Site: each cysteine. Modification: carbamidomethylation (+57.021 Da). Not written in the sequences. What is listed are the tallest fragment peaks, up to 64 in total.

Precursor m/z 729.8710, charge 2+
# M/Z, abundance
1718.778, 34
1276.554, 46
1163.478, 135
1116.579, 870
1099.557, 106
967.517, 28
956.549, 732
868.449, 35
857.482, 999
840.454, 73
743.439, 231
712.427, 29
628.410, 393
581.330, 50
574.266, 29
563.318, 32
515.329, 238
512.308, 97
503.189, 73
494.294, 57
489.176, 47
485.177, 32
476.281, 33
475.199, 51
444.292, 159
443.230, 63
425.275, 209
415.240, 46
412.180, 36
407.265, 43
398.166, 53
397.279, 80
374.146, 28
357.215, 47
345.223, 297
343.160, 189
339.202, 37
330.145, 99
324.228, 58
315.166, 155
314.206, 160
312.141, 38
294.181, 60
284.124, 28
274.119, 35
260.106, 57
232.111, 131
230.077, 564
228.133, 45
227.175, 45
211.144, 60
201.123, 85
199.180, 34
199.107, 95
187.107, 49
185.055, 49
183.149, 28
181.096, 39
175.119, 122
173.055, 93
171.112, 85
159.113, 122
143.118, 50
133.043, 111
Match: DGGLCVNDLAVGLR [very strong]
PTMs: only the fixed ones; Backbone bonds with an ion: 11 of 13; Neutral mass: 1457.727 Da; Order not fixed by the main ion series: D1-G2, G12-L13
Annotated peaks: Imm-C(cam) = 133.043 | internal GL-CO = 143.118 | internal GL = 171.112 | b2+ = 173.055 | y1+ = 175.119 | internal GGL = 228.133 | b3+ = 230.077 | internal CV-CO = 232.111 | internal CV = 260.106 | internal LC = 274.119 | a4+ = 315.166 | b4+ = 343.160 | y3+ = 345.223 | internal CVN = 374.146 | y4+ = 444.292 | a5+ = 475.199 | b5-H2O+ = 485.177 | internal CVND = 489.176 | b5+ = 503.189 | y5+ = 515.329 | y6+ = 628.410 | y7+ = 743.439 | y8-NH3+ = 840.454 | y8+ = 857.482 | y9+ = 956.549 | y10-NH3+ = 1099.557 | y10+ = 1116.579

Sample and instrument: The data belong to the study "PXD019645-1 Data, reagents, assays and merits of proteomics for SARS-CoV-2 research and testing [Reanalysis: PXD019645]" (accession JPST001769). Digest: trypsin. Data were collected on Orbitrap Fusion Lumos.